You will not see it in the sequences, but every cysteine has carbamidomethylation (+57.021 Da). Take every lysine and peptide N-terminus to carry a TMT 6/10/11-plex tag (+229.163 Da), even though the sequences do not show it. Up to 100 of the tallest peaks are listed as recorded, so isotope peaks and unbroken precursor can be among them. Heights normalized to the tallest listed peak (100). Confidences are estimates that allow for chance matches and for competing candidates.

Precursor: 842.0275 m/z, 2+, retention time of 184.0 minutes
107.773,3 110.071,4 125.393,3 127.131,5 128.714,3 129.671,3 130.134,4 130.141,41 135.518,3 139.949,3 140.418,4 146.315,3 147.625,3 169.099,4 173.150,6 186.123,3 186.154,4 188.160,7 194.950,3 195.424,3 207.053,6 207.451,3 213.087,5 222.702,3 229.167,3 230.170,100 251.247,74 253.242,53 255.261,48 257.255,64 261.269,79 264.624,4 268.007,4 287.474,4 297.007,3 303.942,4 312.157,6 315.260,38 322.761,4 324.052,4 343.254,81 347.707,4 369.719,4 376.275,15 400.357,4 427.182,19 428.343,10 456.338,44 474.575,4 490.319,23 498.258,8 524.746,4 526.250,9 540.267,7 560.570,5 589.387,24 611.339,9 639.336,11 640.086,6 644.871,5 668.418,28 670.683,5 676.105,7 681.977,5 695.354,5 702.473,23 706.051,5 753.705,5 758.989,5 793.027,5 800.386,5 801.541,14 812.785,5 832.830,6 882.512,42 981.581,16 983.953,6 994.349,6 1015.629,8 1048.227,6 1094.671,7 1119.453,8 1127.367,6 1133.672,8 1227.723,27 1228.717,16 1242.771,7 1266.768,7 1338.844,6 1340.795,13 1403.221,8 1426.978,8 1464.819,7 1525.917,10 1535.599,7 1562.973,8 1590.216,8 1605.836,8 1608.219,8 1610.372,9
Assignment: ILPDVDVLVNK
Confidence in the match: secure
Other possibilities: none
Formula: C72[13C]8H137N15[15N]2O21
Theoretical neutral mass: 1682.0384 Da
Backbone bonds with an ion: 8 of 10
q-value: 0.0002
From protein: prostaglandin-endoperoxide synthase (MGAL_10B072841, A0A8B6H908)
Position in protein: 157-167
Protein's organism: Mytilus galloprovincialis
Residues whose order the peaks leave open: P3-D4, V5-D6
What each peak is: reporter ion = 127.131, reporter ion = 130.134, reporter ion = 130.141, whole tag = 230.170, internal PDV = 312.157, a1+ = 315.260, b1+ = 343.254, y1+ = 376.275, internal PDVD = 427.182, a2+ = 428.343, b2+ = 456.338, y2+ = 490.319, internal PDVDV = 526.250, y3+ = 589.387, internal PDVDVL = 639.336, b4+ = 668.418, y4+ = 702.473, y5+ = 801.541, b6+ = 882.512, b7+ = 981.581, y7+ = 1015.629, b8+ = 1094.671, y9+ = 1227.723, y9+ isotope = 1228.717, y10+ = 1340.795

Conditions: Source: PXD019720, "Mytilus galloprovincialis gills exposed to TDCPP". The sample is from Mytilus galloprovincialis. Conditions of this sample: run type: fraction series; material: gills; mixed conditions: control, solvent control (acetone) and TDCPP 10 µg/L at 7 and 28 days; extract: high pH reversed-phase peptide fraction; fraction: fraction 6. The digestion used trypsin. MS/MS acquired on LTQ Orbitrap Elite.